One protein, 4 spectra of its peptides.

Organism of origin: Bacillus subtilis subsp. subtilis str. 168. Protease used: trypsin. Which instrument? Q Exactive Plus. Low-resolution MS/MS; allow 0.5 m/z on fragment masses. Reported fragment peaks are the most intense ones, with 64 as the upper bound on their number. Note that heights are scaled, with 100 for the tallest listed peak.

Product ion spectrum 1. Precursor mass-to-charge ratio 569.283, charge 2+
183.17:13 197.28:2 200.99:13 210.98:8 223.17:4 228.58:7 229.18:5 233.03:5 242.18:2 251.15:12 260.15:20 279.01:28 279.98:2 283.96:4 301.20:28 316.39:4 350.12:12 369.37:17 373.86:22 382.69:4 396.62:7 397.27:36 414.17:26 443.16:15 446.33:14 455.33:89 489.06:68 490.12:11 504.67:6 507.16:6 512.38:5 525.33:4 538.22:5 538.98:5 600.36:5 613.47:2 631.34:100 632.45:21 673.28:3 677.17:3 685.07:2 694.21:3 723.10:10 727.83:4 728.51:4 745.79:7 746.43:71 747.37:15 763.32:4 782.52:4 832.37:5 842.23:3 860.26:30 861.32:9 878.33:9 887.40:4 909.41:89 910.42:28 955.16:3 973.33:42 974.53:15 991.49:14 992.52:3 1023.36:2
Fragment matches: {"y5": 631.34, "y7++": 455.33, "y7": 909.41, "y6": 746.43, "y3": 397.27, "b7-H2O": 860.26, "y7 isotope": 910.42, "y6++": 373.86, "y5 isotope": 632.45, "y2": 260.15, "y6 isotope": 747.37, "y7-H2O++": 446.33, "b8": 991.49, "a2": 200.99, "b7-H2O isotope": 861.32, "b7": 878.33, "b2-H2O": 210.98, "b4": 507.16, "b2": 229.18, "b8 isotope": 992.52, "y2-H2O": 242.18}
Best match: EVYDAYHIK
Assignment confidence: firm, 99%

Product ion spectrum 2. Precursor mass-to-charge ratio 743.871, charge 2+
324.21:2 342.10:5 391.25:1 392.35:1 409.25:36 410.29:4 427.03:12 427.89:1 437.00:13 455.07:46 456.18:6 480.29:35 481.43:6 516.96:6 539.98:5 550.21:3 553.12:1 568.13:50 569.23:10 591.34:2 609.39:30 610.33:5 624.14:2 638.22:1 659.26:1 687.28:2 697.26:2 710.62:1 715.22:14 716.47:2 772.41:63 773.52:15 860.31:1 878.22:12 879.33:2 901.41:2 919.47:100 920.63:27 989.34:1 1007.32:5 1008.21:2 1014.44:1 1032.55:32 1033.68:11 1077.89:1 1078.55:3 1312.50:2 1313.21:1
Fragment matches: {"y7": 919.47, "y6": 772.41, "b5": 568.13, "b4": 455.07, "y3": 409.25, "y4": 480.29, "y8": 1032.55, "y5": 609.39, "y7 isotope": 920.63, "y6 isotope": 773.52, "b6": 715.22, "b4-H2O": 437.00, "a4": 427.03, "b7": 878.22, "y8 isotope": 1033.68, "b5 isotope": 569.23, "y8++": 516.96, "y4 isotope": 481.43, "b4 isotope": 456.18, "b8": 1007.32, "y5 isotope": 610.33, "b3": 342.10, "y3 isotope": 410.29, "b5-H2O": 550.21, "b9": 1078.55, "b11": 1312.50, "y5-H2O": 591.34, "a6": 687.28, "b3-H2O": 324.21, "b7 isotope": 879.33, "b8 isotope": 1008.21}
Best match: (-17.03)-QETIIFYEAPHR
Assignment confidence: firm, 99%

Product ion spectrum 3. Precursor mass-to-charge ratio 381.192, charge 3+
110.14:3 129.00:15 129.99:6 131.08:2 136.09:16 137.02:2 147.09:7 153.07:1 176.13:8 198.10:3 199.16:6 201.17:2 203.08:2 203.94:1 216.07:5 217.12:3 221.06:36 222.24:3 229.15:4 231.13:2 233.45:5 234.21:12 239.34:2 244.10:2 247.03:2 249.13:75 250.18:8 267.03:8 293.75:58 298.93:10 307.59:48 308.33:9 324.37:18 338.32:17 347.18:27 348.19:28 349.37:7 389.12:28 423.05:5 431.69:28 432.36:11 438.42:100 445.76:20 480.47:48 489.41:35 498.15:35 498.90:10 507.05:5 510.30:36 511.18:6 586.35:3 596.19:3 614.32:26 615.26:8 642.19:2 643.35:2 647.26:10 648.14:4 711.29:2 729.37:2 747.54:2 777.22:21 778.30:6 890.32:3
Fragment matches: {"y7++": 438.42, "b2-H2O": 249.13, "b5-H2O++": 307.59, "y4": 510.30, "b8-H2O++": 489.41, "b8++": 498.15, "b3-H2O": 348.19, "y6++ or b6-H2O++": 389.12, "y3": 347.18, "b5-H2O": 614.32, "b6-H2O": 777.22, "b7-H2O++": 445.76, "y5++": 324.37, "y8+++ or a3": 338.32, "immonium Y": 136.09, "y1-H2O": 129.00, "y2": 234.21, "y5": 647.26, "b2": 267.03, "b5-H2O isotope": 615.26, "y1": 147.09, "b6-H2O isotope": 778.30, "y4 isotope": 511.18, "y2-H2O": 216.07, "y8++": 507.05, "y5 isotope": 648.14, "immonium H": 110.14}
Best match: EHVEHYISK
Assignment confidence: firm, 99%

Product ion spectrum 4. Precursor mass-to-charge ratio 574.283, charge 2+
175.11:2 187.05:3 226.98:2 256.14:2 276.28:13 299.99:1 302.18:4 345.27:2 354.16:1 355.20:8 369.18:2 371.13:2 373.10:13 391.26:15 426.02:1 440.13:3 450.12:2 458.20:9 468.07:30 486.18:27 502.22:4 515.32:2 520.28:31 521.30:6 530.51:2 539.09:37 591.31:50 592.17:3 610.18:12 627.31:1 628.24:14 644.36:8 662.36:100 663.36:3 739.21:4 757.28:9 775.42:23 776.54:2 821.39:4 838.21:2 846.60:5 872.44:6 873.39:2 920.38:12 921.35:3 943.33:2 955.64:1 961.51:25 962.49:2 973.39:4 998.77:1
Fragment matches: {"y6": 662.36, "y5": 591.31, "y4": 520.28, "b5": 486.18, "y9": 961.51, "y7": 775.42, "y3": 391.26, "b7": 628.24, "b4": 373.10, "y2": 276.28, "b8": 757.28, "a5": 458.20, "y6-H2O": 644.36, "b4-H2O": 355.20, "y4 isotope": 521.30, "b9": 872.44, "y8": 846.60, "y4-H2O": 502.22, "b10": 973.39, "b3": 302.18, "y6 isotope": 663.36, "y5 isotope": 592.17, "b2": 187.05, "y7 isotope": 776.54, "y1": 175.11, "y9 isotope": 962.49, "b9 isotope": 873.39}
Best match: SVDAIAAEDTR
Assignment confidence: firm, 99%

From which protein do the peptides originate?
Ribosomal RNA small subunit methyltransferase I (rsmI, P37544).

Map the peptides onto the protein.
SVDAIAAEDTR (40-50), QETIIFYEAPHR (166-177), EHVEHYISK (254-262), EVYDAYHIK (283-291).

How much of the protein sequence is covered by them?
41 out of 292 residues (14%).